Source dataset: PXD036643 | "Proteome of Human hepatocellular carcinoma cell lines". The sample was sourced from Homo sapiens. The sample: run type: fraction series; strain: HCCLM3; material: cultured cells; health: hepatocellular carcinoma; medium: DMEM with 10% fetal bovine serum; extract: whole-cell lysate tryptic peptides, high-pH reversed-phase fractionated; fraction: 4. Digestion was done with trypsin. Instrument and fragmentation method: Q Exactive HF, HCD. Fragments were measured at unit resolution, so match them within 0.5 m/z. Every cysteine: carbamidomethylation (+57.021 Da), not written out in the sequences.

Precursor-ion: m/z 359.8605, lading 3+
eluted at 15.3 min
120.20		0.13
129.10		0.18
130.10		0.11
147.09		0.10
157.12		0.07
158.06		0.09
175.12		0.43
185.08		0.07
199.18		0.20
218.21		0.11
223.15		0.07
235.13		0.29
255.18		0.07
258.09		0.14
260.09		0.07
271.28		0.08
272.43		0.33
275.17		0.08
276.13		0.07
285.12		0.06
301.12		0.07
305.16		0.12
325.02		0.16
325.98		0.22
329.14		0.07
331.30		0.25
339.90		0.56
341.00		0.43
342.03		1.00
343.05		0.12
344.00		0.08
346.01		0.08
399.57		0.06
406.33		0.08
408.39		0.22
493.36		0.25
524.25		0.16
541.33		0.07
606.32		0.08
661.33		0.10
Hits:
- DFHHLRPR (very strong)
PTMs: none | Explained intensity: 38% | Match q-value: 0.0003 | Protein's organism: Homo sapiens | Observed mass: 1076.560 Da | Order taken from the database: D1-F2, R6-P7
Assignments: y5^2 (339.90), y1 (175.12), y2 or y6^3 (272.43), a2 (235.13), b5^2 (325.98), y6^2 (408.39), imm. F (120.20), y1-NH3 (158.06), y4^2 (271.28), y1-H2O (157.12), y4 (541.33), y2-NH3 (255.18), b4-H2O^2 (260.09)